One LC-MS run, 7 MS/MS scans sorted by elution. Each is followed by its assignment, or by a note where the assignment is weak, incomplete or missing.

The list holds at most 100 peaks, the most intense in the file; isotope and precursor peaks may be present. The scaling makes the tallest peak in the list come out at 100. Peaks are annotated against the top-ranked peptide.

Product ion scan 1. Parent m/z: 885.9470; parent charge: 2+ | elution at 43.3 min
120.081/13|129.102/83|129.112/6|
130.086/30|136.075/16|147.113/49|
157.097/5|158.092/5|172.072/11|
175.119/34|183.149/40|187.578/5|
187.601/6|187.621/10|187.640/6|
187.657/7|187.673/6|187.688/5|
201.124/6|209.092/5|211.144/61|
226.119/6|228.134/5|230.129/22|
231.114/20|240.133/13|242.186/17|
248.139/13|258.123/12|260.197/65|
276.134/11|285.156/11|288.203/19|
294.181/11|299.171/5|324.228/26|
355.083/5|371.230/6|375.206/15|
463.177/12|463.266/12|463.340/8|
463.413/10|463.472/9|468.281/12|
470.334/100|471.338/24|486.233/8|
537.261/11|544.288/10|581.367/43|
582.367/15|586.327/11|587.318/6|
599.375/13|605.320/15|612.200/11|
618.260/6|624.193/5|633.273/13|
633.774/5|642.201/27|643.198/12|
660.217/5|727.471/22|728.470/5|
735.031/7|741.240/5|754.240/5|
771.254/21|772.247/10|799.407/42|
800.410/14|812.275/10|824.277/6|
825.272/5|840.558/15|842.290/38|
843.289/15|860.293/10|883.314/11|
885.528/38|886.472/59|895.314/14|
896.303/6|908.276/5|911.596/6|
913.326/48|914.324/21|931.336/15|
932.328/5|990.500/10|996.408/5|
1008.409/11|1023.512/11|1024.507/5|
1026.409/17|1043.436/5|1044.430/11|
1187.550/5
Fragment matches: 147.113 [y1 +K] | 260.197 [y2 +I] | 470.334 [y4 +PI] | 599.375 [y5 +E] | 727.471 [y6 +K] | 840.558 [y7 +L] | 911.596 [y8 +A] | 276.134 [b2 +QF] | 660.217 [b6] | 860.293 [b8 +EA] | 931.336 [b9 +A] | 1044.430 [b10 +L] | 129.102 [y1-H2O] | 130.086 [y1-NH3] | 242.186 [y2-H2O] | 581.367 [y5-H2O] | 258.123 [b2-H2O] | 642.201 [b6-H2O] | 771.254 [b7-H2O] | 772.247 [b7-NH3] | 842.290 [b8-H2O] | 913.326 [b9-H2O] | 1026.409 [b10-H2O] | 248.139 [a2] | 183.149 [internal PI-CO] | 211.144 [internal PI] | 324.228 [internal PII] | 371.230 [internal LKE] | 468.281 [internal LKEP] | 120.081 [imm. F] | 471.338 [y4 13C] | 582.367 [y5-H2O 13C] | 728.470 [y6 13C] | 843.289 [b8-H2O 13C] | 914.324 [b9-H2O 13C]
Match: QFSSADEAALKEPIIK with an aluminium ion in place of three protons (+23.958 Da) (unlocalised) (90%)
Protein match: Methylcrotonoyl-CoA carboxylase beta chain, mitochondrial (MCCC2, Q9HCC0); Neutral mass: 1769.879 Da

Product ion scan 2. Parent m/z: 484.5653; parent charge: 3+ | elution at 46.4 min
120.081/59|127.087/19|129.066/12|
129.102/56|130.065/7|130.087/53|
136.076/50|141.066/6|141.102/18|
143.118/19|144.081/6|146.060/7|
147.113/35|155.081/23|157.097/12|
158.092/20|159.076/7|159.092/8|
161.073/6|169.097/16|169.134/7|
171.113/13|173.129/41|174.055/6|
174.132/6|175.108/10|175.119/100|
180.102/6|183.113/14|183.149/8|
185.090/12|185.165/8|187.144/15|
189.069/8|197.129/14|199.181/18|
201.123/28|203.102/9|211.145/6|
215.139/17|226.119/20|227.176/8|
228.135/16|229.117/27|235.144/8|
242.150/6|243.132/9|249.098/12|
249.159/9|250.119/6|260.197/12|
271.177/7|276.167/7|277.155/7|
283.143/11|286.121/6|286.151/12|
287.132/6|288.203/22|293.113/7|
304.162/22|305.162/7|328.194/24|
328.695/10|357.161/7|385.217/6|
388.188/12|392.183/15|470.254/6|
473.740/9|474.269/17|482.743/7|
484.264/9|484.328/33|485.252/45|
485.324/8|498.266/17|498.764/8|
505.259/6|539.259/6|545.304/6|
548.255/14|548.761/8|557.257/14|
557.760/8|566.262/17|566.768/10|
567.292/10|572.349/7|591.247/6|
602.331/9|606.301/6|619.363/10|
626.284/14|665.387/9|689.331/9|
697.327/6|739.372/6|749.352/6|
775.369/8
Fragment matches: none made
Match: unidentified
Neutral mass: 1450.674 Da

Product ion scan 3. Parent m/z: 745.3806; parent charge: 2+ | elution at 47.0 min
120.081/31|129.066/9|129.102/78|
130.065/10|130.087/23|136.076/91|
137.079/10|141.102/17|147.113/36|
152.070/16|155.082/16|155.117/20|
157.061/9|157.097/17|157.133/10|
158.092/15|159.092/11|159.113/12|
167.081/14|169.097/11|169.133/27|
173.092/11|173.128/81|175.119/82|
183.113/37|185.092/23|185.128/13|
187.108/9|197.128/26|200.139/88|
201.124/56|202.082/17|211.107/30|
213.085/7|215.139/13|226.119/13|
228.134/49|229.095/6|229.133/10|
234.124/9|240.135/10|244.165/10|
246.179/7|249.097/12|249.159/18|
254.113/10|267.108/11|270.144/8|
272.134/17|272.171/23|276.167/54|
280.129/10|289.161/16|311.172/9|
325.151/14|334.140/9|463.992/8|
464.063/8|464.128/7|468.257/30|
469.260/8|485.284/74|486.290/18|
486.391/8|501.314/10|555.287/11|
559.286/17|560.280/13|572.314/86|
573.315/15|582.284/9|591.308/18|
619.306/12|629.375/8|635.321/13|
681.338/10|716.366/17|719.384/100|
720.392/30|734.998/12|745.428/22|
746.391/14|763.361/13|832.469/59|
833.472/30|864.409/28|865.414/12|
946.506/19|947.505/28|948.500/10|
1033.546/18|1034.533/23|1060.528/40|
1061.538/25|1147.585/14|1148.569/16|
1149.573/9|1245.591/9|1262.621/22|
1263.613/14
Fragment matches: 175.119 [y1 +R] | 289.161 [y2 +N] | 485.284 [y4 +PV] | 572.314 [y5 +S] | 719.384 [y6 +F] | 832.469 [y7 +L] | 946.506 [y8 +N] | 1033.546 [y9 +S] | 1148.569 [y10 +N[+0.9840]] | 1262.621 [y11 +N] | 228.134 [b2 +NL] | 158.092 [y1-NH3] | 272.134 [y2-NH3] | 468.257 [y4-NH3] | 555.287 [y5-NH3] | 1245.591 [y11-NH3] | 211.107 [b2-NH3] | 325.151 [b3-NH3] | 200.139 [a2] | 311.172 [internal PVN] | 120.081 [imm. F] | 469.260 [y4-NH3 13C] | 486.290 [y4 13C] | 573.315 [y5 13C] | 720.392 [y6 13C] | 833.472 [y7 13C] | 1149.573 [y10 13C]
Match: NLNN[+0.9840]SNLFSPVNR (75%); NLN[+0.9840]NSNLFSPVNR (15%); NLNNSN[+0.9840]LFSPVNR (5%)
Protein match: Nuclear pore complex protein Nup98-Nup96 (NUP98, P52948); Neutral mass: 1488.747 Da

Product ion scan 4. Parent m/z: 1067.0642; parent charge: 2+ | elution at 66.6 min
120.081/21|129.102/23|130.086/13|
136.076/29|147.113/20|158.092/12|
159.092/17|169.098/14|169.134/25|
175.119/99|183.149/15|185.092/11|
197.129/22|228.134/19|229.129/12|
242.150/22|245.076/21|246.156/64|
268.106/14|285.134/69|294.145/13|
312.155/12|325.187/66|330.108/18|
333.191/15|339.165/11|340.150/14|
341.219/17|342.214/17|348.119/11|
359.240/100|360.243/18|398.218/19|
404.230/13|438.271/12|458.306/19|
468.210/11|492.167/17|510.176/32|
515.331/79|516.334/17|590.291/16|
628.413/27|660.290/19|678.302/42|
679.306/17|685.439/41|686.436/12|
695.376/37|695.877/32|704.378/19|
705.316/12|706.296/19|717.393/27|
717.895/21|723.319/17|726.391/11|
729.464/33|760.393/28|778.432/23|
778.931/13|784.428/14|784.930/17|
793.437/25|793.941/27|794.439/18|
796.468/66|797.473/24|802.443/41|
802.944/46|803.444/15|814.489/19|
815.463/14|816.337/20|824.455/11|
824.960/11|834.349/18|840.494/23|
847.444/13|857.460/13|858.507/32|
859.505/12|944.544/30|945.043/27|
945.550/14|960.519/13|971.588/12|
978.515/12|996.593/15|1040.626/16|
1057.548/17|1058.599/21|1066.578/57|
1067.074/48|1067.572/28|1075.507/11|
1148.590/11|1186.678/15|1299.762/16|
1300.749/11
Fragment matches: 175.119 [y1 +R] | 246.156 [y2 +A] | 359.240 [y3 +L] | 458.306 [y4 +V] | 515.331 [y5 +G] | 628.413 [y6 +L] | 729.464 [y7 +T] | 858.507 [y8 +E] | 971.588 [y9 +L] | 1186.678 [y11 +QS] | 1299.762 [y12 +I] | 510.176 [b4] | 706.296 [b6 +PV] | 834.349 [b7 +Q] | 1075.507 [b9 +IQ] | 158.092 [y1-NH3] | 229.129 [y2-NH3] | 342.214 [y3-NH3] | 840.494 [y8-H2O] | 492.167 [b4-H2O] | 816.337 [b7-H2O] | 678.302 [a6] | 325.187 [internal QPV] | 341.219 [internal VQI] | 438.271 [internal LQPV] | 360.243 [y3 13C] | 516.334 [y5 13C] | 679.306 [a6 13C] | 859.505 [y8 13C]
Match: EDLQPVQIQSLETLGVLAR, carrying an aluminium ion in place of three protons (+23.958 Da) at an undetermined site (90%)
Protein match: Importin-4 (IPO4, Q8TEX9); Neutral mass: 2132.114 Da

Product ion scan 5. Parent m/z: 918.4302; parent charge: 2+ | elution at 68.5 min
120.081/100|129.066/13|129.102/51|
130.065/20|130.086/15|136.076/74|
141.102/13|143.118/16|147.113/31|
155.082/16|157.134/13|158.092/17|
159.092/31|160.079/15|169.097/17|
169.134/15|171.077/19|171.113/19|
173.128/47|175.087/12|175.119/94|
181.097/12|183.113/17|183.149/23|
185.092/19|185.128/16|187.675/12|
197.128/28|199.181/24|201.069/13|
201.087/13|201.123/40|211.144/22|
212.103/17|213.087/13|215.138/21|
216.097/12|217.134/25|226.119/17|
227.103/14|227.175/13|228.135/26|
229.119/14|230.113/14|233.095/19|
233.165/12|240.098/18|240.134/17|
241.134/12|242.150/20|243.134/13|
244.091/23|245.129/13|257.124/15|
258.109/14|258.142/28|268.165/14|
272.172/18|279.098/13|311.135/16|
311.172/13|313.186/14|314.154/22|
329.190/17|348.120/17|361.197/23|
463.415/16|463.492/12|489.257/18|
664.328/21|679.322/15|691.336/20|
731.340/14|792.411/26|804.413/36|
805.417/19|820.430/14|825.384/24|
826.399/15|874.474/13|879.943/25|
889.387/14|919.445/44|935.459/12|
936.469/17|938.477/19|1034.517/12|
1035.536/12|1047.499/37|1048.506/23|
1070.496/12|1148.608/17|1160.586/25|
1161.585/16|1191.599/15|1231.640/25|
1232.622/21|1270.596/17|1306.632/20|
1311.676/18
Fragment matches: 175.119 [y1 +R] | 361.197 [y2 +W] | 489.257 [y3 +Q] | 691.336 [y4 +W[+15.9949]] | 804.413 [y5 +L] | 1047.499 [y7 +QD] | 1160.586 [y8 +I] | 1231.640 [y9 +A] | 233.095 [b2 +MT] | 348.120 [b3 +D] | 158.092 [y1-NH3] | 159.092 [imm. W] | 805.417 [y5 13C] | 1048.506 [y7 13C] | 1161.585 [y8 13C]
Match: MTDQEAIQDLW[+15.9949]QWR (90%)
Modified residues: oxidation on W11; Protein match: Nucleophosmin (NPM1, P06748); Neutral mass: 1834.846 Da; Stretches of unproven order: M1-T2, Q4-E5, Q8-D9

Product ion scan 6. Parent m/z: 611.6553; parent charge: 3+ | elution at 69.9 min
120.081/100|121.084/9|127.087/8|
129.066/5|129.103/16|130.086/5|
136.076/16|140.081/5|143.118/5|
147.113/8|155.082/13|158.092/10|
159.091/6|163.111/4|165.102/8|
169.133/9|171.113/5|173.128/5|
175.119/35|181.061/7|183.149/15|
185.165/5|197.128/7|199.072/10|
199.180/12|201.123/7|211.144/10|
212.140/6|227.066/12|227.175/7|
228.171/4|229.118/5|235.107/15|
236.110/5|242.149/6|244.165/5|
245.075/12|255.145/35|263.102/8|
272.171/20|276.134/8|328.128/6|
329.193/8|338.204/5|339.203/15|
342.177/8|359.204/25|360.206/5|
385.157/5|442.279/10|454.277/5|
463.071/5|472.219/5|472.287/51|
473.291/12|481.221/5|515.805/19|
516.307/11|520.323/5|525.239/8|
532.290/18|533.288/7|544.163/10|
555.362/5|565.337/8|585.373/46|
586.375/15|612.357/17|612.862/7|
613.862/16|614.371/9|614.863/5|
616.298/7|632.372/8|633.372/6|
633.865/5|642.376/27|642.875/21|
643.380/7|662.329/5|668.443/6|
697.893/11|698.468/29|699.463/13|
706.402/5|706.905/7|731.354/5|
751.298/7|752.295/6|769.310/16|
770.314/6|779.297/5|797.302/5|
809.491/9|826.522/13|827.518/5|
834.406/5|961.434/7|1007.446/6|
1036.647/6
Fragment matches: 175.119 [y1 +R] | 272.171 [y2 +P] | 359.204 [y3 +S] | 472.287 [y4 +L] | 585.373 [y5 +L] | 698.468 [y6 +L] | 826.522 [y7 +Q] | 1036.647 [y9 +PL] | 473.291 [y13+++] | 544.163 [b4] | 797.302 [b7 +GPV] | 1007.446 [b9 +PL] | 158.092 [y1-NH3] | 255.145 [y2-NH3] | 342.177 [y3-NH3] | 454.277 [y4-H2O] | 809.491 [y7-NH3] | 779.297 [b7-H2O] | 769.310 [a7] | 127.087 [internal GP-CO] | 155.082 [internal GP] | 169.133 [internal PV-CO] | 173.128 [internal LS-CO] | 183.149 [internal PL-CO] | 197.128 [internal PV] | 199.180 [internal LL-CO] | 201.123 [internal LS] | 211.144 [internal PL] | 227.175 [internal LL] | 235.107 [internal DF-CO] | 242.149 [internal LQ] | 263.102 [internal DF] | 276.134 [internal FQ] | 339.203 [internal PLQ] | 120.081 [imm. F] | 121.084 [imm. F 13C] | 236.110 [internal DF-CO 13C] | 360.206 [y3 13C] | 586.375 [y5 13C] | 770.314 [a7 13C] | 827.518 [y7 13C]
Match: EDFQGPVPLQLLLSPR with an aluminium ion in place of three protons (+23.958 Da); the site is not settled (90%)
Protein match: Codanin-1 (CDAN1, Q8IWY9); Neutral mass: 1831.944 Da

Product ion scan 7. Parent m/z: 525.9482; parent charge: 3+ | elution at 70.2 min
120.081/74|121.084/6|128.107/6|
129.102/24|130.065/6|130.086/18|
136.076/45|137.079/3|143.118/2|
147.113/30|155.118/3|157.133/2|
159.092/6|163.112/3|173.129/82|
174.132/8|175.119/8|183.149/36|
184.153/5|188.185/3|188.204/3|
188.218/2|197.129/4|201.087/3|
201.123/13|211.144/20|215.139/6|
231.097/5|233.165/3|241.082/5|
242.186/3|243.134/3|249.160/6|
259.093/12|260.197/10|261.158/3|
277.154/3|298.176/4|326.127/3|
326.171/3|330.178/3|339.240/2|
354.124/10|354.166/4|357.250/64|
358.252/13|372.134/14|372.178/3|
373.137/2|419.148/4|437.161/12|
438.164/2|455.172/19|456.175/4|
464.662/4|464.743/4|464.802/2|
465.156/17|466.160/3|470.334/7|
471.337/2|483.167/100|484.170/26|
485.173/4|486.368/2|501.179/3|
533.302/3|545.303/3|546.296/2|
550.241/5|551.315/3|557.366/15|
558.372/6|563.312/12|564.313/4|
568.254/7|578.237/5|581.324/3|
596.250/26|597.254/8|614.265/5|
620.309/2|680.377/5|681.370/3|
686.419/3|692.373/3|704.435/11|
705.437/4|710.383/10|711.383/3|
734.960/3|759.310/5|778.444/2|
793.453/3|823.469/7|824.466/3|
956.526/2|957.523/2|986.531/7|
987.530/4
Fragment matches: 147.113 [y1 +K] | 260.197 [y2 +I] | 357.250 [y3 +P] | 470.334 [y4 +L] | 557.366 [y5 +S] | 704.435 [y6 +F] | 201.123 [b2 +SL] | 354.124 [b3 +E[+23.9581]] | 483.167 [b4 +E] | 596.250 [b5 +I] | 759.310 [b6 +Y] | 129.102 [y1-H2O] | 130.086 [y1-NH3] | 242.186 [y2-H2O] | 339.240 [y3-H2O] | 686.419 [y6-H2O] | 465.156 [b4-H2O] | 578.237 [b5-H2O] | 173.129 [a2] | 326.127 [a3] | 455.172 [a4] | 568.254 [a5] | 183.149 [internal LP-CO] | 211.144 [internal LP] | 215.139 [internal EI-CO] | 233.165 [internal LF-CO] | 243.134 [internal EI] | 249.160 [internal IY-CO] | 261.158 [internal LF] | 277.154 [internal IY] | 298.176 [internal SLP] | 120.081 [imm. F] | 136.076 [imm. Y] | 121.084 [imm. F 13C] | 137.079 [imm. Y 13C] | 174.132 [a2 13C] | 184.153 [internal LP-CO 13C] | 358.252 [y3 13C] | 456.175 [a4 13C] | 466.160 [b4-H2O 13C] | 471.337 [y4 13C] | 484.170 [b4 13C] | 485.173 [b4 13C2] | 558.372 [y5 13C] | 597.254 [b5 13C] | 705.437 [y6 13C]
Match: SLEEIYLFSLPIK plus an aluminium ion in place of three protons (+23.958 Da), site not determined (90%)
Protein match: Small ribosomal subunit protein uS5 (RPS2, P15880); Neutral mass: 1574.823 Da

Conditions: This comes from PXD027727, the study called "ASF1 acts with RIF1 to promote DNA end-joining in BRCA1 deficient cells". Organism of origin: Homo sapiens. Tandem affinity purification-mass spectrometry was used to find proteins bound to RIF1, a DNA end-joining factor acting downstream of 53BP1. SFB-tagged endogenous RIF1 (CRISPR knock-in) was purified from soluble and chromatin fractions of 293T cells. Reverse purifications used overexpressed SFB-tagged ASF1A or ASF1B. Sample details: strain: HEK293T; material: cells; genotype: overexpression of SFB-tagged ASF1B; treatment: bait: SFB-ASF1B; extract: tandem affinity purification. Protein cleavage by trypsin. Precursors were fragmented using HCD; instrument: Q Exactive HF.